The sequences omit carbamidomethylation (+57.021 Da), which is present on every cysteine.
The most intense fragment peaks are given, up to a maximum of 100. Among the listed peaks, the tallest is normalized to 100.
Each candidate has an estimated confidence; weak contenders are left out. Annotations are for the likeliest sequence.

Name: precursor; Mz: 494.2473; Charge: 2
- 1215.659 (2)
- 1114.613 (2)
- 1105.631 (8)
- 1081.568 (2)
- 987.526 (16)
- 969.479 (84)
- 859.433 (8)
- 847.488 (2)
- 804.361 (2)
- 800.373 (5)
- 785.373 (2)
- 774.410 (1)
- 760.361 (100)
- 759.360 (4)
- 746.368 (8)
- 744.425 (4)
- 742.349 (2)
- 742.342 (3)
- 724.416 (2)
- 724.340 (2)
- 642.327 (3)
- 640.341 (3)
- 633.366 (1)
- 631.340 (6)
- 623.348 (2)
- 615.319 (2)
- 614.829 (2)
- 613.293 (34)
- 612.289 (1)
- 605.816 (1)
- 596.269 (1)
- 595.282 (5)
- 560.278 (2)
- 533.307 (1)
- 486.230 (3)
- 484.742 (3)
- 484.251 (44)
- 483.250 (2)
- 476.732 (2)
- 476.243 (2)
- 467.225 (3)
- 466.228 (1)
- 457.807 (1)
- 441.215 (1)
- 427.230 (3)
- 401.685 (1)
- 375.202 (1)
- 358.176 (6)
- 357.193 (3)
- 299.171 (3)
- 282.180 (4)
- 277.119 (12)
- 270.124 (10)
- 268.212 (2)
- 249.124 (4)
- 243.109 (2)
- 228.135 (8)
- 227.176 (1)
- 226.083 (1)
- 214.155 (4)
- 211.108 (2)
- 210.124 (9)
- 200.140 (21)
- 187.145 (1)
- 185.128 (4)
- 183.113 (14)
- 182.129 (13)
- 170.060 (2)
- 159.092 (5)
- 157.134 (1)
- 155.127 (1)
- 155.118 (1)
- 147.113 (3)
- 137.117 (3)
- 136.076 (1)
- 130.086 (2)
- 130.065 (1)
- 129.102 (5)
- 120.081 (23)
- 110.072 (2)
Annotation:
a2 200.140
b2-H2O 210.124
b2-NH3 211.108
b2 228.135
y3-H2O 357.193
y3-NH3 358.176
y3 375.202
b4-NH3 467.225
b4 484.251
y4-H2O 486.230
b5-H2O 595.282
b5-NH3 596.269
b5 613.293
y6-H2O 742.349
y6 760.361
y7 859.433
Possible identities:
- QVQQEAER (0.90)
Modified residues: none
Precursor error: +1.9 ppm
Source protein: Coiled-coil domain-containing protein 154 (CCDC154, A6NI56)
Order taken from the database: A6-R8

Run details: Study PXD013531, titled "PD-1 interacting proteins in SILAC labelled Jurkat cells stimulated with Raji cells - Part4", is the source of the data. Species: Homo sapiens. Sample details: strain: Jurkat T cells with heavy-labelled Raji B cells; material: PD-1-OST affinity-purified complexes from cell lysate; extract: Strep-Tactin affinity purification. Proteins were digested with trypsin. MS/MS acquired on Orbitrap Fusion Lumos. Fragment peaks have been charge-reduced to 1+ wherever their charge could be determined.